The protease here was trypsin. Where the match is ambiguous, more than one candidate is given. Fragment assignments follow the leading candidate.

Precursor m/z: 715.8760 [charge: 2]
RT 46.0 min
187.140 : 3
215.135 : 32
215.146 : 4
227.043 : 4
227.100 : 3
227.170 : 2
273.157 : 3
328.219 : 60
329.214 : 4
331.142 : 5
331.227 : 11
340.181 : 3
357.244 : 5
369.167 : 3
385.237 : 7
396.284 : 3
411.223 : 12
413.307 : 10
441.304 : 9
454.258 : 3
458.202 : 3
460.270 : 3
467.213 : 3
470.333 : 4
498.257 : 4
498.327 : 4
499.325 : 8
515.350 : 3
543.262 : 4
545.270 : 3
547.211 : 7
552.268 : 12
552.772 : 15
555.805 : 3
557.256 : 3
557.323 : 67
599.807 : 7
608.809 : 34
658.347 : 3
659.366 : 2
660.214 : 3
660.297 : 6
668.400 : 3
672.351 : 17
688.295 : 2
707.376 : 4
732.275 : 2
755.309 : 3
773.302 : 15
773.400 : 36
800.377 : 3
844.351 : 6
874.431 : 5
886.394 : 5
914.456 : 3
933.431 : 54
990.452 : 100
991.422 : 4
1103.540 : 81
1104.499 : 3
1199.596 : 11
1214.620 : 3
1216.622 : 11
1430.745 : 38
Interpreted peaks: 331.23 y3 | 460.27 y4 | 557.32 y5 | 672.35 y6 | 773.40 y7 | 933.43 y8 | 467.21 y8^2+ | 990.45 y9 | 1103.54 y10 | 552.27 y10^2+ | 1216.62 y11 | 608.81 y11^2+ | 215.14 b2 | 328.22 b3 | 441.30 b4 | 498.33 b5 | 658.35 b6 | 874.43 b8 | 543.26 y10-H2O^2+ | 1199.60 y11-NH3 | 599.81 y11-H2O^2+ | 187.14 a2 | 413.31 a4 | 470.33 a5 | 707.38 precursor-NH3^2+ | 1430.75 precursor | 227.10 int. PE | 331.14 int. LGC(+57.02) | 340.18 int. PEI | 411.22 int. PEIA | 552.77 y10^2+ isotope
Possible identities: {"TLILGC(+57.02)TDPEIAK": 0.99}
Modified residues: carbamidomethylation on C6 | Elemental formula: C62H107N15O21S | Monoisotopic mass: 1429.7487 Da | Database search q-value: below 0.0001 | Measured neutral mass: 1429.737 Da | Stretches of unproven order: T1-L2, I11-K13